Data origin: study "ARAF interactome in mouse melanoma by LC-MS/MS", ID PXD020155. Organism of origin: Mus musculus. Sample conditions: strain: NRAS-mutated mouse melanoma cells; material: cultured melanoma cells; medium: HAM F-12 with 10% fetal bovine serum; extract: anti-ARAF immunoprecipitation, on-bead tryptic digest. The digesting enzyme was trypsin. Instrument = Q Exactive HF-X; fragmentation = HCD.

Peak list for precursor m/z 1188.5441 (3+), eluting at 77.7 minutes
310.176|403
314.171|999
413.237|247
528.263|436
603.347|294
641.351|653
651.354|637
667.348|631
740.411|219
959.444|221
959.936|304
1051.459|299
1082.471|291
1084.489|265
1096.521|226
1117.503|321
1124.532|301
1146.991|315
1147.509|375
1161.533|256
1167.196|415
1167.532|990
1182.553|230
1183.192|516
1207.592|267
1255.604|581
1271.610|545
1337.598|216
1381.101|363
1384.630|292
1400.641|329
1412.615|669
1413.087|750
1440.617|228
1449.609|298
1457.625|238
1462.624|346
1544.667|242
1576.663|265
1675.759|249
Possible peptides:
  DVVVDLVC[Trioxidation]YRRNGHNEMDEPM[Oxidation]FTQPLMYK - 0.15
  DVVVDLVC[Trioxidation]YRRNGHNEMDEPMFTQPLM[Oxidation]YK - 0.15
Measured neutral mass: 3562.610 Da
Peak identities under the best match:
310.176|403 y2
314.171|999 b3
413.237|247 b4
528.263|436 b5
603.347|294 n/a
641.351|653 b6
651.354|637 y5
667.348|631 n/a
740.411|219 b7
959.444|221 b16^2
959.936|304 n/a
1051.459|299 n/a
1082.471|291 b18^2
1084.489|265 n/a
1096.521|226 n/a
1117.503|321 n/a
1124.532|301 n/a
1146.991|315 b19^2
1147.509|375 n/a
1161.533|256 n/a
1167.196|415 p-CH4SO^3
1167.532|990 p-CH4SO^3 M+1
1182.553|230 p-H2O^3
1183.192|516 n/a
1207.592|267 n/a
1255.604|581 n/a
1271.610|545 y10
1337.598|216 n/a
1381.101|363 n/a
1384.630|292 n/a
1400.641|329 y11
1412.615|669 y22^2
1413.087|750 n/a
1440.617|228 n/a
1449.609|298 n/a
1457.625|238 n/a
1462.624|346 n/a
1544.667|242 n/a
1576.663|265 n/a
1675.759|249 n/a